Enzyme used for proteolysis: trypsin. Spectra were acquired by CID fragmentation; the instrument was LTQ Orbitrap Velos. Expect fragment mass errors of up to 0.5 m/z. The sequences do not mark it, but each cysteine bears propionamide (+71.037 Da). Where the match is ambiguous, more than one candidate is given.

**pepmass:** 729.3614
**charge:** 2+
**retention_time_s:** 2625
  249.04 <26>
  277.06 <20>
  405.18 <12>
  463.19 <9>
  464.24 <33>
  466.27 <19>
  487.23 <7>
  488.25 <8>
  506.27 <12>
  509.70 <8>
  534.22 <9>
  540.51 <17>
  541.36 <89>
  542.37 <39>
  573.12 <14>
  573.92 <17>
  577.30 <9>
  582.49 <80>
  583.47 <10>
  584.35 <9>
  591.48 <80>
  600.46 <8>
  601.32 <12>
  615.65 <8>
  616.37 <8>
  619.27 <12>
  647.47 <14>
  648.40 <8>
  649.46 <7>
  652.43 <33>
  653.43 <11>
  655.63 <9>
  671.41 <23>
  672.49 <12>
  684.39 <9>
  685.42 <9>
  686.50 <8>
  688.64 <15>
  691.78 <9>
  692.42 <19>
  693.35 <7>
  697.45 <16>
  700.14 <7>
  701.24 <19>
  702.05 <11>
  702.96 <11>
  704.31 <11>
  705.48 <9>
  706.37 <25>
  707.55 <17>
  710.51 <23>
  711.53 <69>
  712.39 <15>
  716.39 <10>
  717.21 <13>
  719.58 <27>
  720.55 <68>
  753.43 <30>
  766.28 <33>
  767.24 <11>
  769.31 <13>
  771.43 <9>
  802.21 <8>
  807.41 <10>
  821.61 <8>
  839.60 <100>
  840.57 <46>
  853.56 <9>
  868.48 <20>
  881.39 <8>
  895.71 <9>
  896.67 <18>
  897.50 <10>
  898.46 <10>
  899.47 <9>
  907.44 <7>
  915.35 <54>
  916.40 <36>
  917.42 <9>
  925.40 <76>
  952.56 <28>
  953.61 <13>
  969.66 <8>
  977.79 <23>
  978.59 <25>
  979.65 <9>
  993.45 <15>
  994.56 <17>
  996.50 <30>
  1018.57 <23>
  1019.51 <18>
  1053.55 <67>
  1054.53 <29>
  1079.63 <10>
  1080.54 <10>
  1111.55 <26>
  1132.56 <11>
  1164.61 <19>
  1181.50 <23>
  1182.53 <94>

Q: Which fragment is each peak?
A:
249.04 → a2
277.06 → b2
405.18 → b3
464.24 → y4
488.25 → b4-18
506.27 → b4
577.30 → y5
591.48 → y10^2
601.32 → b5-18
619.27 → b5
692.42 → y6
693.35 → y6+i
720.55 → parent-18^2
766.28 → b6
767.24 → b6+i
839.60 → y7
840.57 → y7+i
881.39 → b7
952.56 → y8
953.61 → y8+i
994.56 → b8
1053.55 → y9
1054.53 → y9+i
1164.61 → b10-18 or y10-17
1181.50 → y10
1182.53 → b10

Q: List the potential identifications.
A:
1. YLQTLM[Oxidation]DISTEK (0.99)